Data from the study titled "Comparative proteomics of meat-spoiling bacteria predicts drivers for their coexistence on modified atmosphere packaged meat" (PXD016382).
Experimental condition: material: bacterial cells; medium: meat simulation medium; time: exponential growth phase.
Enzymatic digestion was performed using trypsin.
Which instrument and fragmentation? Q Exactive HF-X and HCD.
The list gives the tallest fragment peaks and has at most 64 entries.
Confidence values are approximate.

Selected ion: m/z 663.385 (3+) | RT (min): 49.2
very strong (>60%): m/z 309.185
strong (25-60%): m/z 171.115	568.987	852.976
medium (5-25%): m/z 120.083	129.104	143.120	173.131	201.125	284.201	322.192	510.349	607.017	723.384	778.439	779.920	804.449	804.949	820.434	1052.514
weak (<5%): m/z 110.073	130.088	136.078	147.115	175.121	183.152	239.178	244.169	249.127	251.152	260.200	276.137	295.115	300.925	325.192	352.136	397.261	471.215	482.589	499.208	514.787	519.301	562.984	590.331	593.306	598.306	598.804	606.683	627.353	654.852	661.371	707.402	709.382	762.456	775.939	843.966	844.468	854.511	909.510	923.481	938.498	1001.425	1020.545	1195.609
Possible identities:
  VALPGGC(+57.02)AIGTRPIDLHLK, 90%
PTMs: carbamidomethylation on C7
Share of listed intensity explained: 41%
Backbone bonds with an ion: 8 of 18
Interpreted peaks:
- imm. H, 110.073
- y1-H2O, 129.104
- y1-NH3, 130.088
- a2, 143.120
- y1, 147.115
- b2, 171.115
- y2, 260.200
- b3, 284.201
- int. LPGG, 325.192
- y3, 397.261
- y4, 510.349
- y16(3+), 568.987
- y17(3+), 606.683
- y17(3+) isotope, 607.017
- y14(2+), 775.939
- y15(2+), 804.449
- y15(2+) isotope, 804.949
- y16-H2O(2+), 843.966
- y16-NH3(2+), 844.468
- y16(2+), 852.976
- y17(2+), 909.510